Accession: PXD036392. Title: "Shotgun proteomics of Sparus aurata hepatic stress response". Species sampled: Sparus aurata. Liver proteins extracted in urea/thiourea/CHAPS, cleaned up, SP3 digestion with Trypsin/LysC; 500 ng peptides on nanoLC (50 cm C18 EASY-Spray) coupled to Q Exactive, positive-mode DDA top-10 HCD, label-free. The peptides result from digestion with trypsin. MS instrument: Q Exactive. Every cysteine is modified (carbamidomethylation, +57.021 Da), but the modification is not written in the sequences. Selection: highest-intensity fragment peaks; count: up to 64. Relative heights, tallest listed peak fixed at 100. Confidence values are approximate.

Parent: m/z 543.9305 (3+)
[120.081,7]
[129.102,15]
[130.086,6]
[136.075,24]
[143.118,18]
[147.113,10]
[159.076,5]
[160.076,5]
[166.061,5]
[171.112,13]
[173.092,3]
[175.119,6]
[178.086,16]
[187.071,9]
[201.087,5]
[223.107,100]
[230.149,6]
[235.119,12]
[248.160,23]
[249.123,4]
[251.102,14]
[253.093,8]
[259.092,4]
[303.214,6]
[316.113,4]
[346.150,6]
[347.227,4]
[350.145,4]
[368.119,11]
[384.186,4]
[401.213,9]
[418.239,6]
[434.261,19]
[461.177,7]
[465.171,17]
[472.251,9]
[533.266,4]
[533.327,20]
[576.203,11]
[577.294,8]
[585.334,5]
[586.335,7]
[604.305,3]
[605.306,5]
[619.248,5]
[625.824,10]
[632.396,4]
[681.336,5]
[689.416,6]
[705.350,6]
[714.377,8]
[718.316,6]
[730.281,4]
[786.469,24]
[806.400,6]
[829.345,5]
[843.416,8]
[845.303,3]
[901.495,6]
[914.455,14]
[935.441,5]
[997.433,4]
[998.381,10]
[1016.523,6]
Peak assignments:
* 129.10 = y1-H2O
* 130.09 = y1-NH3
* 136.08 = Imm-Y
* 147.11 = y1
* 223.11 = a2
* 230.15 = y2-H2O
* 235.12 = PH internal
* 248.16 = y2
* 251.10 = b2
* 253.09 = HD internal
* 347.23 = y3
* 350.15 = PHD internal
* 368.12 = HDD internal
* 434.26 = y4
* 465.17 = PHDD internal
* 533.33 = y5
* 577.29 = y11(2+)
* 619.25 = PHDDPG internal
* 625.82 = y12(2+)
* 632.40 = y6
* 681.34 = y13-H2O(2+)
* 689.42 = y7
* 786.47 = y8
* 901.50 = y9
* 998.38 = b9
* 1016.52 = y10
Best candidate: SYEPHDDPGVVSVTK [99%]
Mods: none
Calculated monoisotopic mass: 1628.7682 Da
Matched intensity: 60%
Cleavages seen: 13 of 14
From protein: Transaldolase (TALDO1, A0A671TRA6)
Position in protein: 206-220
Observed mass: 1628.770 Da
Order not shown by the fragments: S1-Y2
Further peaks fit a co-eluting peptide: LGEEFDETTADDRK (3+), giving b2 171.11, y2 303.21, y3 418.24, y4 533.27, y5 604.31, y6 705.35, y7 806.40, y8 935.44